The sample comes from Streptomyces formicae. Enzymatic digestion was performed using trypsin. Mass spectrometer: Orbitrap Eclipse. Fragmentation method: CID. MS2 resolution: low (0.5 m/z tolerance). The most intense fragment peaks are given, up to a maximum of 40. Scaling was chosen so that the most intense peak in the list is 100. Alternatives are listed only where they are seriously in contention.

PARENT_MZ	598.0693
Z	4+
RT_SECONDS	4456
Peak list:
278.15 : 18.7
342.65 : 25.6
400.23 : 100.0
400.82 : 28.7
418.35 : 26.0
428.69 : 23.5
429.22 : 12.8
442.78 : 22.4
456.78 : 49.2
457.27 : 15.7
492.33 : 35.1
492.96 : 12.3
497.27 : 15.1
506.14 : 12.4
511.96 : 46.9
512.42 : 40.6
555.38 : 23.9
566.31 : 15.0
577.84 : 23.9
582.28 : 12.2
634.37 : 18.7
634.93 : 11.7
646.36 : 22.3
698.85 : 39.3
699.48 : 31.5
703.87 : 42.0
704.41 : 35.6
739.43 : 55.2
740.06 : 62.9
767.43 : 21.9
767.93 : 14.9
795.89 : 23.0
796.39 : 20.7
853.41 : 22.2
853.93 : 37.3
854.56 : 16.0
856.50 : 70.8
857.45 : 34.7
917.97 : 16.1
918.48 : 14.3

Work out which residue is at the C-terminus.
R = arginine.

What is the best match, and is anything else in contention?
1. (+304.21)-LHEDLAGNIEHPLWVGER (confidence 99%)

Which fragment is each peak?
646.36 is y5 | 856.50 is y7 | 497.27 is y8(2+) | 703.87 is y12(2+) | 795.89 is y14(2+) | 853.93 is y15(2+) | 917.97 is y16(2+) | 418.35 is b1 | 555.38 is b2 | 278.15 is b2(2+) | 342.65 is b3(2+) | 400.23 is b4(2+) | 456.78 is b5(2+) | 492.33 is b6(2+) | 577.84 is b8(2+) | 634.37 is b9(2+) | 698.85 is b10(2+) | 767.43 is b11(2+) | 582.28 is b13(3+) | 511.96 is b11(3+) or b7-H2O(2+) | 739.43 is y13(2+) or b17(3+) | 857.45 is y7 M+1

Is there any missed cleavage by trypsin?
The peptide contains none.

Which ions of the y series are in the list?
y5, y7, y8, y12, y14, y15 and y16.

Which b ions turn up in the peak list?
b1, b2, b3, b4, b5, b6, b8, b9, b10, b11 and b13.

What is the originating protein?
Tricorn protease homolog (KY5_2665c, A0A291Q885), residues 190 to 207.